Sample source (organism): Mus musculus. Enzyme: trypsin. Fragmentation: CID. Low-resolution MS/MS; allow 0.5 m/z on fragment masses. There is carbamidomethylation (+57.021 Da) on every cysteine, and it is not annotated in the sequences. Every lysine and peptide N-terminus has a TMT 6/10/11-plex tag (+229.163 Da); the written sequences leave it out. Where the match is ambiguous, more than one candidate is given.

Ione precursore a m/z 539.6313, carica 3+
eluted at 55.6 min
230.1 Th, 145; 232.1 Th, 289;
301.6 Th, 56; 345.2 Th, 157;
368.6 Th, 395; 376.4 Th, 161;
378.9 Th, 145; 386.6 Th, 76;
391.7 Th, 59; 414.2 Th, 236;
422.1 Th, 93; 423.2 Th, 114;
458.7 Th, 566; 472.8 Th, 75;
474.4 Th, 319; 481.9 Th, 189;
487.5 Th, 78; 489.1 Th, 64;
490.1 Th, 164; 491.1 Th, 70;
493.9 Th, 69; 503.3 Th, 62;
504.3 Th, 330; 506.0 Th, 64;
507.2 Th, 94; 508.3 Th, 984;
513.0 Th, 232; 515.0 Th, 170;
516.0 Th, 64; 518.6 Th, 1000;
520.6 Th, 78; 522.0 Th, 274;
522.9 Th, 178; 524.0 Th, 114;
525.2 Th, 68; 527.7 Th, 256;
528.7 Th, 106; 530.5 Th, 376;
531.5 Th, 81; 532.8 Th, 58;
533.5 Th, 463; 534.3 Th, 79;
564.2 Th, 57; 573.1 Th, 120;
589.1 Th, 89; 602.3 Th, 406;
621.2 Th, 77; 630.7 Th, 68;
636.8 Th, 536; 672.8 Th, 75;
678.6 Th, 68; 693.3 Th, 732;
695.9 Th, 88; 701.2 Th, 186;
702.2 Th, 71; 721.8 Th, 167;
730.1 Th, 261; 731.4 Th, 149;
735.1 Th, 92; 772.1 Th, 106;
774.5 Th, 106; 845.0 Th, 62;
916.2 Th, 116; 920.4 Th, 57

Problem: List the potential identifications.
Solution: LDNTTAAVQELGR
Certainty: firm, 99%

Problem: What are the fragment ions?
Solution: {"y2": 232.1, "y3": 345.2, "y4": 474.4, "y5": 602.3, "y5 2+": 301.6, "y6": 701.2, "y7 2+": 386.6, "y8 2+": 422.1, "y9 2+": 472.8, "b5": 774.5, "b6 2+": 423.2, "b7 2+": 458.7, "b8 2+": 508.3, "b10 2+": 636.8, "b11 2+": 693.3, "b12 2+": 721.8, "y6 iso1": 702.2}

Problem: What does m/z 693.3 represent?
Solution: The signal at m/z 693.3 corresponds to b11 2+, namely the first 11 residues (LDNTTAAVQEL), charge 2+.

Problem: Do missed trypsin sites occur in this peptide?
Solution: Count: 0.

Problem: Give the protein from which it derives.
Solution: Early endosome antigen 1 (Eea1, Q8BL66), residues 1320 to 1332.